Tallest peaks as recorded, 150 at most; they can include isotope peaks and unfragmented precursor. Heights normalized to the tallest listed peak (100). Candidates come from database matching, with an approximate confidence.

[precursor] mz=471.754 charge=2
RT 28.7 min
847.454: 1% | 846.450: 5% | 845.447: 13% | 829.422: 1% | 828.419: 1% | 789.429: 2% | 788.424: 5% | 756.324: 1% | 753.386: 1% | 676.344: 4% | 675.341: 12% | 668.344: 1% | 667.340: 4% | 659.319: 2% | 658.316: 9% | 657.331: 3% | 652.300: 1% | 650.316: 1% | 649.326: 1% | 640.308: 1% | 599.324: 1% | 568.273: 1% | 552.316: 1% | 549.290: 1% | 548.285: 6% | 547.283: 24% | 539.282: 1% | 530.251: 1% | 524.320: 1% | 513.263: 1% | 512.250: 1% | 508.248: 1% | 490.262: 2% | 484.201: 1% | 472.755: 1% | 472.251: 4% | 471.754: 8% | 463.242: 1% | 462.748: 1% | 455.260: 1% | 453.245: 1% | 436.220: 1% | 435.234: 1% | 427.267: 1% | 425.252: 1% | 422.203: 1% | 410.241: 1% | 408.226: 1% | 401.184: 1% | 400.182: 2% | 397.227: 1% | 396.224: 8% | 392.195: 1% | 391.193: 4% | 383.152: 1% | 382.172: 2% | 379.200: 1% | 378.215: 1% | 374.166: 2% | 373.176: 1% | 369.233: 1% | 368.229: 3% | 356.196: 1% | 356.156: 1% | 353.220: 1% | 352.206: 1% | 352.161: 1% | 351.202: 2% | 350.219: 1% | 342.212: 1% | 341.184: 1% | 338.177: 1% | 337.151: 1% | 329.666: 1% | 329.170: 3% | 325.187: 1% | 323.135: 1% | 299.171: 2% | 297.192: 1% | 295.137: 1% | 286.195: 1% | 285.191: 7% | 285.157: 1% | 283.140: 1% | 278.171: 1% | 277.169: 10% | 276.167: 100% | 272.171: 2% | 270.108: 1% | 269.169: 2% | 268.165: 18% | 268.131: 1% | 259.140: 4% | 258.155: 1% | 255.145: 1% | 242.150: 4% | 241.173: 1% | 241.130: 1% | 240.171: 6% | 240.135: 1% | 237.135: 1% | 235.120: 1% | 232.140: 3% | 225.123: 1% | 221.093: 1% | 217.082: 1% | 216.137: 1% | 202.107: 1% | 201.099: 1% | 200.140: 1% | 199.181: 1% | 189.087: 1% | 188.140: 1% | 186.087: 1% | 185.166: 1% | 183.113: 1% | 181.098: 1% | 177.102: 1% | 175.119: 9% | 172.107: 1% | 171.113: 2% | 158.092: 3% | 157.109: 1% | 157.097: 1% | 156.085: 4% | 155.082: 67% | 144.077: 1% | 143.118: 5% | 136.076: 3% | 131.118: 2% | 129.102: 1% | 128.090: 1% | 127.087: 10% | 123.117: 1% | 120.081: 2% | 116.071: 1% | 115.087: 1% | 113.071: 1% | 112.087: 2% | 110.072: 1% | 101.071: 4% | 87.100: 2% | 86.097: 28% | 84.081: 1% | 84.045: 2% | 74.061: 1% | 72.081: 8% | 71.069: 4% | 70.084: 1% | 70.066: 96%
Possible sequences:
- PGLQGVDTR (prob. 0.99)
Chemical formula: C39H67N13O14 | Theoretical neutral mass: 941.4930 Da | Bonds covered: 8 of 8 | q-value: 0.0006 | Protein match: Multifunctional protein CAD (CAD, P27708) | Cleavage: one end was not made by the enzyme | Stretches of unproven order: none
Matched peaks:
imm. P	70.066
imm. P isotope	71.069
imm. V	72.081
imm. T	74.061
imm. Q-NH3	84.045
imm. L/I	86.097
imm. L/I isotope	87.100
imm. Q	101.071
imm. R-NH3	112.087
a(2)	127.087
a(2) isotope	128.090
internal-GV-CO	129.102
internal-GL-CO	143.118
b(2)	155.082
b(2) isotope	156.085
internal-GV	157.097
y(1)-H2O	157.109
y(1)-NH3	158.092
internal-GL	171.113
y(1)	175.119
internal-QG	186.087
internal-DT-CO	189.087
internal-DT	217.082
a(3)	240.171
a(3) isotope	241.173
internal-LQ	242.150
y(2)-H2O	258.155
y(2)-NH3	259.140
b(3)	268.165
b(3) isotope	269.169
y(2)	276.167
y(2) isotope	277.169
y(2) 2nd isotope	278.171
internal-QGV	285.157
internal-GLQ	299.171
y(6)-H2O(2+)	329.170
y(6)(2+)	338.177
a(4)	368.229
a(4) isotope	369.233
y(3)-NH3	374.166
b(4)-H2O	378.215
b(4)-NH3	379.200
y(3)	391.193
y(3) isotope	392.195
b(4)	396.224
b(4) isotope	397.227
internal-QGVD	400.182
internal-QGVD isotope	401.184
a(5)	425.252
b(5)-H2O	435.234
b(5)-NH3	436.220
b(5)	453.245
p-H2O(2+)	462.748
p-NH3(2+)	463.242
p(2+)	471.754
y(4)-H2O	472.251
y(4)	490.262
a(6)	524.320
y(5)	547.283
y(5) isotope	548.285
y(5) 2nd isotope	549.290
b(6)	552.316
b(7)-H2O	649.326
b(7)-NH3	650.316
y(6)-H2O	657.331
y(6)-NH3	658.316
y(6)-NH3 isotope	659.319
b(7)	667.340
b(7) isotope	668.344
y(6)	675.341
y(6) isotope	676.344
y(7)	788.424
y(7) isotope	789.429
y(8)-NH3	828.419
y(8)-NH3 isotope	829.422
y(8)	845.447
y(8) isotope	846.450
y(8) 2nd isotope	847.454

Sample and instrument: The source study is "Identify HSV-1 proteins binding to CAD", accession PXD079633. The sample was obtained from Homo sapiens. Sample details: strain: HEK293T; material: cell lysate; genotype: overexpression of Flag-tagged CAD; treatment: HSV-1 infection. Proteins were digested with trypsin. The fragmentation method was HCD, and the measurements were made on Q Exactive.